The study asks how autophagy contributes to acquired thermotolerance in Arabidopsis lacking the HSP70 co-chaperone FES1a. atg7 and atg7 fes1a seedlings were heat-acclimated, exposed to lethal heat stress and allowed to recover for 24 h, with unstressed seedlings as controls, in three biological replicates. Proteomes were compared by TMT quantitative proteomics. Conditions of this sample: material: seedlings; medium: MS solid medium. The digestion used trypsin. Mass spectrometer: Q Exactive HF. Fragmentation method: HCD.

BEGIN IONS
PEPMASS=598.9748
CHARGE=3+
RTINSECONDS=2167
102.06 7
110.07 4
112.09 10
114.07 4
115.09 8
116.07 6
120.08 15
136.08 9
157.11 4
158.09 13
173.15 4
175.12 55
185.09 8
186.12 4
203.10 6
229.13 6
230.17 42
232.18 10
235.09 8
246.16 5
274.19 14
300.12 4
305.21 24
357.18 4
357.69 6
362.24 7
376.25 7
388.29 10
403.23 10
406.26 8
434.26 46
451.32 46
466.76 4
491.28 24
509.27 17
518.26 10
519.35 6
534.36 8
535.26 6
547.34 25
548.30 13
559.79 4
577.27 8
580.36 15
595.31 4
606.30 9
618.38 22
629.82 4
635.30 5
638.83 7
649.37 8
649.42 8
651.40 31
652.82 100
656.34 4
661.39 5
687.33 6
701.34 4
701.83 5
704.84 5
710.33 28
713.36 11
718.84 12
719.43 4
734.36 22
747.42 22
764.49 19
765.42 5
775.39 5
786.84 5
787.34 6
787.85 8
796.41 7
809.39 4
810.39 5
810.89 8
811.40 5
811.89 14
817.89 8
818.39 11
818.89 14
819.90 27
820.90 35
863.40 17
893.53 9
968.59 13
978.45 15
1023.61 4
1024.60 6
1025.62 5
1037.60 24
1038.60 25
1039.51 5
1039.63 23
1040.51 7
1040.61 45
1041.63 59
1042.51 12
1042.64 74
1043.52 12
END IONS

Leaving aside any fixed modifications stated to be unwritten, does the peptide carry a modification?
Yes, record a TMTpro tag on the N-terminus, deamidation on N2 and carbamidomethylation on C11.

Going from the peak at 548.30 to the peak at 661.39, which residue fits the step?
They sit 113.09 apart, and that matches leucine or isoleucine (L/I) (residue mass 113.08).

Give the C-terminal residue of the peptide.
Arginine (R).

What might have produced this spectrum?
1. [TMTpro]-AN[Deamidated]GLRDEGASC[Carbamidomethyl]LAR (prob. 0.99)

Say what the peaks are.
652.82: y12 2+
175.12: y1
710.33: y13 2+
491.28: b2
305.21: cleaved tag
734.36: y7
863.40: y8
158.09: y1-NH3
548.30: b3
718.84: b11 2+
112.09: imm. R-NH3
606.30: y5
376.25: b1
102.06: imm. E
638.83: b10 2+
229.13: y2-NH3
701.83: y13-NH3 2+
661.39: b4
246.16: y2
559.79: b8 2+
701.34: y13-H2O 2+
595.31: b9 2+
629.82: b10-H2O 2+
466.76: b6 2+
157.11: y1-H2O

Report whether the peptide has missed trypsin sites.
The missed-cleavage count is 1, with no cut after R5.

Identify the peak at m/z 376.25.
The ion observed at m/z 376.25 is b1. It represents the first residue (A), charge 1+.